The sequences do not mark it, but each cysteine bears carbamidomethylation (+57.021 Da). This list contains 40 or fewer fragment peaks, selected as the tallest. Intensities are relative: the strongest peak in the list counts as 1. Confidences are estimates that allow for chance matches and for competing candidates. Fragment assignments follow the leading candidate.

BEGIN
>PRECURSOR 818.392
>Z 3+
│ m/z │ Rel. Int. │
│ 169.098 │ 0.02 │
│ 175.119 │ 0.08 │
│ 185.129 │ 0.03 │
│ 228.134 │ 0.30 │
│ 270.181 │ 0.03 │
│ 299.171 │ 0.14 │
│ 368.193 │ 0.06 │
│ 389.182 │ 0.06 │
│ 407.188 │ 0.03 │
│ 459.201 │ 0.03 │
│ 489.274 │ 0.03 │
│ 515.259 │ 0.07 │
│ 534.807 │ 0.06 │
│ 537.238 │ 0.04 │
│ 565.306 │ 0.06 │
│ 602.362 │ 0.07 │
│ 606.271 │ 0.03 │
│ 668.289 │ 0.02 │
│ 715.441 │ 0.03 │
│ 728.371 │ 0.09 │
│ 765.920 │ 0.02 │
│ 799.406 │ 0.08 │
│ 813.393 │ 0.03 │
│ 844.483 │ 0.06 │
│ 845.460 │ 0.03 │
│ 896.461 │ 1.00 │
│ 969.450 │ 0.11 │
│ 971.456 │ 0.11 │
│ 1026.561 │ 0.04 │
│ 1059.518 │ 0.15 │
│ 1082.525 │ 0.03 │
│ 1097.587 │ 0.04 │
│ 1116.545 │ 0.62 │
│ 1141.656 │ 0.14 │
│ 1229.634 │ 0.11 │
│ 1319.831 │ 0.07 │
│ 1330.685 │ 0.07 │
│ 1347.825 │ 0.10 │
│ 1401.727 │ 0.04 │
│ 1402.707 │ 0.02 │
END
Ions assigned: 175.119 = y1; 565.306 = y5; 728.371 = y6; 799.406 = y7; 896.461 = y8; 1059.518 = y9; 1116.545 = y10; 1229.634 = y11; 1330.685 = y12; 1401.727 = y13; 228.134 = b2; 299.171 = b3; 459.201 = b4; 606.271 = b5; 169.098 = PA internal; 389.182 = GYPA internal
Peptide call: (carb)-LAACFLDSMATLGYPAYGYGIR (confidence 85%)
Intensity explained: 69%; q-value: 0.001; From protein: Alpha-1,4 glucan phosphorylase (NEMVEDRAFT_v1g246875, A7SR65); Protein positions: 141-162; Species: Nematostella vectensis; Neutral mass: 2452.154 Da; Order not shown by the fragments: L1-A2, L6-M9, G18-I21

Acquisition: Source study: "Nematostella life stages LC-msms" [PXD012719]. Material from Nematostella vectensis was analysed. The study compares proteomes, especially toxin abundances, across life stages of the sea anemone Nematostella vectensis. Unfertilized eggs (4 replicates) were re-run separately from other stages to avoid carry-over of abundant adult toxins, and one adult female sample was re-run for comparability with the earlier dataset. Digestion protease: trypsin. Analysis was carried out on Q Exactive. Fragment m/z values are singly charged equivalents where a charge could be assigned, and as recorded otherwise.